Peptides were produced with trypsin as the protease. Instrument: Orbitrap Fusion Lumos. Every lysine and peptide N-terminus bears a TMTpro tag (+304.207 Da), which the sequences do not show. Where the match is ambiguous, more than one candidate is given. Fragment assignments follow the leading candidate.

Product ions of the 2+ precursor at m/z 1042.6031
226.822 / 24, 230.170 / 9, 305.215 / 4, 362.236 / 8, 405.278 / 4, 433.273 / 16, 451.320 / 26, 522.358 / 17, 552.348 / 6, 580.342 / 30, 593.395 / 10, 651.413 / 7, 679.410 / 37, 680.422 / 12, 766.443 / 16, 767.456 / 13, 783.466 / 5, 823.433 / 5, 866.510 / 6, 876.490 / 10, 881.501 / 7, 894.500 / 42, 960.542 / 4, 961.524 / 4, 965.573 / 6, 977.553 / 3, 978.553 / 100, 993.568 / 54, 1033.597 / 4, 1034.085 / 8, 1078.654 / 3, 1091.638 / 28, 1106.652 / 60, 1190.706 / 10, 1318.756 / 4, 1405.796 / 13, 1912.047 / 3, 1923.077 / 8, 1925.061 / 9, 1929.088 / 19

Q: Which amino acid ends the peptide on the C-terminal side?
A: Lysine (K).

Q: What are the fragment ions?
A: y1 = 451.320, y2 = 522.358, y3 = 593.395, y4 = 680.422, y5 = 767.456, y6 = 881.501, y7 = 978.553, y8 = 1091.638, y9 = 1190.706, y10 = 1318.756, y11 = 1405.796, b1 = 362.236, b2 = 433.273, b3 = 580.342, b4 = 679.410, b5 = 766.443, b6 = 894.500, b7 = 993.568, b8 = 1106.652, y7-H2O = 960.542, y7-NH3 = 961.524, b6-H2O = 876.490, a2 = 405.278, a3 = 552.348, a4 = 651.413, a6 = 866.510, a7 = 965.573, a8 = 1078.654, prec-H2O++ = 1033.597, prec-NH3++ = 1034.085, intact tag = 305.215

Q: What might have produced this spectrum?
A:
* GAFVSQVLPNSSAAK [secure]

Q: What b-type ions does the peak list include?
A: b1, b2, b3, b4, b5, b6, b7 and b8.

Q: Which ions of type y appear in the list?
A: y1, y2, y3, y4, y5, y6, y7, y8, y9, y10 and y11.

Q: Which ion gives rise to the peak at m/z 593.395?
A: Peak m/z 593.395 -> y3: the last 3 residues (AAK), charge 1+.

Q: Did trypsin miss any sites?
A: Missed cleavages: none.